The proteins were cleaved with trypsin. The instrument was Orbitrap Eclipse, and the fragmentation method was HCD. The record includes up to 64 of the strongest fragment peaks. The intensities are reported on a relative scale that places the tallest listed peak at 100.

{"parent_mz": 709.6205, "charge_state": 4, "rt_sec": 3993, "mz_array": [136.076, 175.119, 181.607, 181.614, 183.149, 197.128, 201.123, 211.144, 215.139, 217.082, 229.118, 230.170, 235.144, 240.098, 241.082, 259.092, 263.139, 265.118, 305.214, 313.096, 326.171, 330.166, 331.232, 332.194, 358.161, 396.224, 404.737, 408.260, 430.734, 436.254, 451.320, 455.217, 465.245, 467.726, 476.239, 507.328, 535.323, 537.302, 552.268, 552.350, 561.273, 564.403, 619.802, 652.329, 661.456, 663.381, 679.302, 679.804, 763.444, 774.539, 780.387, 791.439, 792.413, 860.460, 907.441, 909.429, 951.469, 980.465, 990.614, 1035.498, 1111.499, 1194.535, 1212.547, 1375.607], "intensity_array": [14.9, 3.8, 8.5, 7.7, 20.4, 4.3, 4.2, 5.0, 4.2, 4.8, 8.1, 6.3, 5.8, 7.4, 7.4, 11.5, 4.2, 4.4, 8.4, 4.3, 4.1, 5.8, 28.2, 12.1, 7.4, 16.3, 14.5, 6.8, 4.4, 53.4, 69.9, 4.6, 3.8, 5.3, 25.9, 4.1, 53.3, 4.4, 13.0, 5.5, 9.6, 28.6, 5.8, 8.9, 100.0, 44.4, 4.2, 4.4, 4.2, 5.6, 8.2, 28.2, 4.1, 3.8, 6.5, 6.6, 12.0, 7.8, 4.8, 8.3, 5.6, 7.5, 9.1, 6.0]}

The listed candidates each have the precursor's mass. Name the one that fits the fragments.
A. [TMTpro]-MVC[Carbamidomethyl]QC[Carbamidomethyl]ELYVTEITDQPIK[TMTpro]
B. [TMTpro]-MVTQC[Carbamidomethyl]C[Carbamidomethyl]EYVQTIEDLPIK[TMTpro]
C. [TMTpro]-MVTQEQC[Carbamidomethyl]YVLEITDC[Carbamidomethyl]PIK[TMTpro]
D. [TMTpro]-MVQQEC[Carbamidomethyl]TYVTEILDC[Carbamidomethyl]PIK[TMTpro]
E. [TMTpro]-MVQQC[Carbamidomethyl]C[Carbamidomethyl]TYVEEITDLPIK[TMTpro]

E fits best. The b and y ion matches total 6 for A, 7 for B, 6 for C, 8 for D and 15 for E.

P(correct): 99%
Peak annotations:
| m/z | ion |
|---|---|
| 136.076 | imm(Y) |
| 183.149 | internal-LP-CO |
| 197.128 | internal-IT-H2O |
| 201.123 | internal-VE-CO |
| 211.144 | internal-LP |
| 215.139 | internal-IT |
| 217.082 | internal-TD |
| 229.118 | internal-VE |
| 235.144 | internal-YV-CO |
| 241.082 | internal-EE-H2O |
| 259.092 | internal-EE |
| 263.139 | internal-YV |
| 265.118 | internal-TY |
| 305.214 | cleaved tag |
| 326.171 | internal-DLP |
| 330.166 | internal-ITD |
| 331.232 | y3^2 |
| 358.161 | internal-VEE |
| 408.260 | a1 |
| 436.254 | b1 |
| 451.320 | y1 |
| 507.328 | a2 |
| 535.323 | b2 |
| 552.350 | y7^2 |
| 564.403 | y2 |
| 661.456 | y3 |
| 663.381 | b3 |
| 763.444 | a4 |
| 774.539 | y4 |
| 791.439 | b4 |
| 951.469 | b5 |
| 990.614 | y6 |
| 1111.499 | b6 |
| 1194.535 | b7-H2O |
| 1212.547 | b7 |
| 1375.607 | b8 |
Another precursor seems to contribute: [TMTpro]-MTDQEAIQDLWQWR/3 at m/z 708.69, with y1 175.119, b2 537.302, b3 652.329, b4 780.387, b5 909.429, b6 980.465